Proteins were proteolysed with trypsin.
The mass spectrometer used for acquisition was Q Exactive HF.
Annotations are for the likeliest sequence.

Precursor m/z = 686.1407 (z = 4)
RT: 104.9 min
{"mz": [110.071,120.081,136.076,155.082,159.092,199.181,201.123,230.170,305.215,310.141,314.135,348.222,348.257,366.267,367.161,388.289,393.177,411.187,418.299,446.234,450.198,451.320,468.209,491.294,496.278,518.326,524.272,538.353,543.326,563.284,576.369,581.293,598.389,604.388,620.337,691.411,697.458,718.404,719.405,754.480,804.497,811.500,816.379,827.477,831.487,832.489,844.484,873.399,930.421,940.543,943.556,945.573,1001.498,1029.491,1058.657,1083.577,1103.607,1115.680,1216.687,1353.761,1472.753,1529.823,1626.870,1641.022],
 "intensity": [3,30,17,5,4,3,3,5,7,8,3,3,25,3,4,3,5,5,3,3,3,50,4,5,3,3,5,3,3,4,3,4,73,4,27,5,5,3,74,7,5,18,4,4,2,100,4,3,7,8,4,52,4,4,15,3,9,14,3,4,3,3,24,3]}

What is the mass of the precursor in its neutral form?
2740.534 Da, found by subtracting 1.00728 from the m/z and multiplying the difference by 4.

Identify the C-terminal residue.
It is lysine (K).

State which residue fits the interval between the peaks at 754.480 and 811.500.
Gap 57.020: glycine (G), residue mass 57.021.

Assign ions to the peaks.
451.32 is y1, 598.39 is y2, 697.46 is y3, 754.48 is y4, 811.50 is y5, 940.54 is y6, 1103.61 is y7, 1216.69 is y8, 1529.82 is y11, 1626.87 is y12, 491.29 is b1, 620.34 is b2, 719.41 is b3, 832.49 is b4, 945.57 is b5, 1058.66 is b6, 1115.68 is b7, 691.41 is a3, 804.50 is a4, 155.08 is internal GP, 310.14 is internal PPD, 314.14 is internal PDT, 367.16 is internal GPPD, 411.19 is internal PPDT, 524.27 is internal PPDTL, 120.08 is imm(F), 136.08 is imm(Y), 159.09 is imm(W), 305.22 is tag ion

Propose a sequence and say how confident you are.
- [+304.2071]-WEVLIIGPPDTLYEGGVFK[+304.2071], probability 0.99